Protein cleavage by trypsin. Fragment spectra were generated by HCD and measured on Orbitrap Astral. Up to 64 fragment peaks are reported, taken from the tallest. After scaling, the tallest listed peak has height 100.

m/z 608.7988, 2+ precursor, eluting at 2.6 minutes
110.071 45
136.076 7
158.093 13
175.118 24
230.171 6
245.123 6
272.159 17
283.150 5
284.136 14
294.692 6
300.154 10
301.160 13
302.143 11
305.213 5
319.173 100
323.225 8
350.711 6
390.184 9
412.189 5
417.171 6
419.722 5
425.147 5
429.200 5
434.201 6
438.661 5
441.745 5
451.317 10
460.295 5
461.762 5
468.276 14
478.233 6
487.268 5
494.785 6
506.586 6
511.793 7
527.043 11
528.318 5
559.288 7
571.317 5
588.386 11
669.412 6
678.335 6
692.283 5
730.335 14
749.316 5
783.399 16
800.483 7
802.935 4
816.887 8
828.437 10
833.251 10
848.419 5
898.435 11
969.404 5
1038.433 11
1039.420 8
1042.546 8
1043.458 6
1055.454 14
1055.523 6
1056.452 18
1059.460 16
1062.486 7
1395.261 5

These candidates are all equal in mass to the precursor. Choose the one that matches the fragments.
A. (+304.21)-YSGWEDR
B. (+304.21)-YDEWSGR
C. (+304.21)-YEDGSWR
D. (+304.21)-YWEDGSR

Best fit: D
Looking at matched b and y ions, we get 3 for A, 5 for B, 3 for C and 7 for D.

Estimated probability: 85%
What each peak is: {"136.08": "Y immonium", "158.09": "y1-17", "175.12": "y1", "245.12": "y2-17", "301.16": "y3-18", "302.14": "y3-17", "305.21": "whole tag", "319.17": "y3", "417.17": "y4-17", "434.20": "y4", "468.28": "b1", "749.32": "y6", "783.40": "b3", "898.44": "b4"}